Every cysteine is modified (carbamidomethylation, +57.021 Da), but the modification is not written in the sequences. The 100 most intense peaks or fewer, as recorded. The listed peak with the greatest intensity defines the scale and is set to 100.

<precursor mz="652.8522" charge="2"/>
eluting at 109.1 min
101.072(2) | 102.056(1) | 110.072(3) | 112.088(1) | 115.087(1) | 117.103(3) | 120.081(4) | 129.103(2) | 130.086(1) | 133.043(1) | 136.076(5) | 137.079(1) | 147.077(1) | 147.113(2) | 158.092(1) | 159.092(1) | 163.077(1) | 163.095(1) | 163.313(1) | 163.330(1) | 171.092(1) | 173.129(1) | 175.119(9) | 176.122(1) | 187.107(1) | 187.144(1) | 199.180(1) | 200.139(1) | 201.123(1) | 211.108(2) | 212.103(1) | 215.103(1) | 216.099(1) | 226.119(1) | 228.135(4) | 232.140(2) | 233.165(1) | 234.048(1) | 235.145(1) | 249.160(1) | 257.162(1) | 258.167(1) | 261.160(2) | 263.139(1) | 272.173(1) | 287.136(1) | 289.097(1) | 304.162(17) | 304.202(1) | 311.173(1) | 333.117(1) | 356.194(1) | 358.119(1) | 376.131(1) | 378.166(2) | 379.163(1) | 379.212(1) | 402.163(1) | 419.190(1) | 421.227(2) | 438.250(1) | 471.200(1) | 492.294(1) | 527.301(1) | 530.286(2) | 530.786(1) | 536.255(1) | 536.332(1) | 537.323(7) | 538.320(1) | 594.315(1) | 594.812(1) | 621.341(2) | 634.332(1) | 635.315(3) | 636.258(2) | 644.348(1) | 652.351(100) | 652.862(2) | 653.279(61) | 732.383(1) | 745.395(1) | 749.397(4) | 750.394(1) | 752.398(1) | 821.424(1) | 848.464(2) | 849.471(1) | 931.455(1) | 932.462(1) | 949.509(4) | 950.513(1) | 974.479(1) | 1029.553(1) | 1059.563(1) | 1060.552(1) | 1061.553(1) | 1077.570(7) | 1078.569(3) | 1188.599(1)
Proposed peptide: no peptide assigned
Precursor neutral mass: 1303.690 Da

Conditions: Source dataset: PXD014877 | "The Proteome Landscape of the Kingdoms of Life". The sample: organism: Gallus gallus; fraction: high-pH fraction 7. Protease for the digest: trypsin. Precursors were fragmented using HCD; instrument: Q Exactive.